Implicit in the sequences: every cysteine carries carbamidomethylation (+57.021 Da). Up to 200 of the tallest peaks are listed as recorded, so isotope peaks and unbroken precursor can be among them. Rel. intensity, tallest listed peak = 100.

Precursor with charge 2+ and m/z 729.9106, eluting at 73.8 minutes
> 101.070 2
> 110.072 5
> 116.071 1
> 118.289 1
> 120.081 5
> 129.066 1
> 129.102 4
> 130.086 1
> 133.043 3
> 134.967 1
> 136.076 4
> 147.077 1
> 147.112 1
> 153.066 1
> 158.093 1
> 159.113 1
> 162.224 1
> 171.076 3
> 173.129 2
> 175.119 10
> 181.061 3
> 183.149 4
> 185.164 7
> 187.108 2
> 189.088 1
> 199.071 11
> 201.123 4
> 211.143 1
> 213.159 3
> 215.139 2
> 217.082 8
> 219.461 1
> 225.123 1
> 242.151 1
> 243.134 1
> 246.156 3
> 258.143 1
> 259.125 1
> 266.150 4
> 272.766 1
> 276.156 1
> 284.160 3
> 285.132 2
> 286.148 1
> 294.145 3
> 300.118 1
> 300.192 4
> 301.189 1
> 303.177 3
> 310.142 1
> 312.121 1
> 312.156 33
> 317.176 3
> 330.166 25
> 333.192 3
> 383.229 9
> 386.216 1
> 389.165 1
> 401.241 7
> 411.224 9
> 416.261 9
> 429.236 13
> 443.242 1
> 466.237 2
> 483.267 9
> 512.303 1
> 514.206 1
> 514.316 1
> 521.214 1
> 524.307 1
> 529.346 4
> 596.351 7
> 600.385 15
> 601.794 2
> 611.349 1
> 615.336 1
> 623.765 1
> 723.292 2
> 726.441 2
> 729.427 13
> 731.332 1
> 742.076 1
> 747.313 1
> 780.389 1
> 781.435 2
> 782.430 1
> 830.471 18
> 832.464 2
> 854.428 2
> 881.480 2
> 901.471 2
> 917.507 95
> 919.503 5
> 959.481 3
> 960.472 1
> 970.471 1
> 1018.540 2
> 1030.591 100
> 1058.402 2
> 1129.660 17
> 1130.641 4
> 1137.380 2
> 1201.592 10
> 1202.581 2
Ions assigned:
ion	m/z
imm Q	101.070
y1-17	158.093
int SL-28	173.129
y1	175.119
int LV-28	185.164
a2	189.088
b2-18	199.071
int SL	201.123
int LV	213.159
b2	217.082
int LQ	242.151
y2-17	286.148
int SLV	300.192
y2	303.177
b3-18	312.156
b3	330.166
int STEA	389.165
a4	401.241
b4-18	411.224
y3	416.261
b4	429.236
b5-18	524.307
y4	529.346
y5	600.385
y7	830.471
y8	917.507
y9	1030.591
y10	1129.660
Assignment: ESLVISTEAILQR, 99%
PTMs: none | Precursor mass error: -1.6 ppm | Explained intensity: 69% | Bond coverage: 10 of 12 | Measured neutral mass: 1457.807 Da | Stretches of unproven order: E1-S2, T7-E8

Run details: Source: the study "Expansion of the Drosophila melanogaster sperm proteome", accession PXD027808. The sample derives from Drosophila melanogaster. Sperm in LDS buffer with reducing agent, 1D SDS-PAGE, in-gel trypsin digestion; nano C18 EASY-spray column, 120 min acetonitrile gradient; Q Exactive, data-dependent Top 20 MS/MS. Sample details: strain: w1118; material: sperm from seminal vesicles; time: 7 days old; medium: cornmeal medium. Proteins were cut into peptides with trypsin. Instrument = Q Exactive.